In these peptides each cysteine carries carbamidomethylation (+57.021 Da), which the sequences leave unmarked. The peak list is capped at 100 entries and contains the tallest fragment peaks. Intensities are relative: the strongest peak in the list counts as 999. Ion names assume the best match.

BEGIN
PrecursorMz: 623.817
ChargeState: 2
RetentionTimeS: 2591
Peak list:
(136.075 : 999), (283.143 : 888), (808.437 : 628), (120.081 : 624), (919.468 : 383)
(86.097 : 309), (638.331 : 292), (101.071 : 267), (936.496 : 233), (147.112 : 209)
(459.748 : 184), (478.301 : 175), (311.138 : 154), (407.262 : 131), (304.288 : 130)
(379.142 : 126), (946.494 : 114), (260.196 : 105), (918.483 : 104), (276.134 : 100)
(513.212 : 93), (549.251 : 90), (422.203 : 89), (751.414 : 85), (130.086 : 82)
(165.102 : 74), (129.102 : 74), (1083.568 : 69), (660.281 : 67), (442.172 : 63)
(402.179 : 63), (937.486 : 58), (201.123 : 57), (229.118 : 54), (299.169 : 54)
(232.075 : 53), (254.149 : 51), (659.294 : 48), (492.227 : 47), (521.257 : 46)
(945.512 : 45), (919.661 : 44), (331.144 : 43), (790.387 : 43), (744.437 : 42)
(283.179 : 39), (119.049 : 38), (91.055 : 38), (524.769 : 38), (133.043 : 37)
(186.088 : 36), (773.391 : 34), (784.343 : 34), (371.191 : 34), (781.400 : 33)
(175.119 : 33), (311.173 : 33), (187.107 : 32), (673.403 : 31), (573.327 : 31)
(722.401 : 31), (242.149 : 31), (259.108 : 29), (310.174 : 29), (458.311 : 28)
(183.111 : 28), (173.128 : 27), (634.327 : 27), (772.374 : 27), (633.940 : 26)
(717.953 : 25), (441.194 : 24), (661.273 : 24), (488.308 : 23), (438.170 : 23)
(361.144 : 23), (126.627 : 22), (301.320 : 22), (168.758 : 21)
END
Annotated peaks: 147.112: y(1)+ +K, 260.196: y(2)+ +L, 407.262: y(3)+ +F, 478.301: y(4)+ +A, 638.331: y(5)+ +C, 751.414: y(6)+ +I, 808.437: y(7)+ +G, 936.496: y(8)+ +Q, 1083.568: y(9)+ +F, 311.138: b(2)+ +YF, 129.102: y(1)-H2O+, 130.086: y(1)-NH3+, 919.468: y(8)-NH3+, 283.143: a(2)+, 186.088: internal QG, 232.075: internal CA, 276.134: internal FQ, 299.169: internal QGI, 331.144: internal GIC, 379.142: internal CAF, 402.179: internal GICA, 492.227: internal ICAF, 86.097: L/I immonium, 101.071: Q immonium, 120.081: F immonium, 133.043: C(cam) immonium, 136.075: Y immonium
Best match: YFQGICAFLK
Probability: 99%
Formula: C60H87N13O14S; Bonds covered: 9 of 9; Residues the ladder does not order: none

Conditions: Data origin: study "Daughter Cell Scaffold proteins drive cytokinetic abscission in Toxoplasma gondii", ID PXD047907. Derived from Toxoplasma gondii GT1. The sample: material: tachyzoites. Digestion enzyme: trypsin. MS used: Q Exactive.